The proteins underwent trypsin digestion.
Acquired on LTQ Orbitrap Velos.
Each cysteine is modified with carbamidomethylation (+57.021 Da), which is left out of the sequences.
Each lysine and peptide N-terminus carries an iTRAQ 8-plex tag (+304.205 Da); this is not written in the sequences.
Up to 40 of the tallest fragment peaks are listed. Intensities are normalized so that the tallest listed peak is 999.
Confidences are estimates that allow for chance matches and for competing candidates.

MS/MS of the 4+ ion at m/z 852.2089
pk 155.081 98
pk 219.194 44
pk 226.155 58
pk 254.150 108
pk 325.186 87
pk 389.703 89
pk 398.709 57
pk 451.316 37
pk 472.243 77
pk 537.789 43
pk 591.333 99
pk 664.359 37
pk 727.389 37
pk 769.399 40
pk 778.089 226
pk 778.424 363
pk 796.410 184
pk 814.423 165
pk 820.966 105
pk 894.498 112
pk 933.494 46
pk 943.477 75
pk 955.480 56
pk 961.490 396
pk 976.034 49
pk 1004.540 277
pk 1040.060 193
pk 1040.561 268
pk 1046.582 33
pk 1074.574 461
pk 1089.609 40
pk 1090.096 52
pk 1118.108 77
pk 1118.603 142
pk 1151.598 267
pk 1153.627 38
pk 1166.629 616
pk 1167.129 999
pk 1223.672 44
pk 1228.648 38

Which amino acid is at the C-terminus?
Arginine (R)

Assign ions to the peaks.
y6 (769.399); y7 +W (955.480); y9 +PV (1151.598); y11²⁺ +GK (820.966); y12²⁺ +F (894.498); y13²⁺ +Y (976.034); y14²⁺ +G (1004.540); y15²⁺ +A (1040.060); y17²⁺ +GV (1118.108); y18²⁺ +P (1166.629); y18³⁺ (778.089); b4 (727.389); b5 +S (814.423); b6 +F (961.490); b7 +L (1074.574); b9 +PG (1228.648); b5-H2O (796.410); b6-H2O (943.477); b8-H2O (1153.627); a6 (933.494); a7 (1046.582); int(PG) (155.081); int(PGV) (254.150); int(PGVA) (325.186); y18³⁺+i (778.424); y15²⁺+i (1040.561); y17²⁺+i (1118.603); y18²⁺+i (1167.129)

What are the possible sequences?
STFSSFLPGVAGYFGKPVWAFYVNR (high, 99%)

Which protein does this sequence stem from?
Uncharacterized protein (PHATRDRAFT_54686, B7G2A6), residues 104 to 128.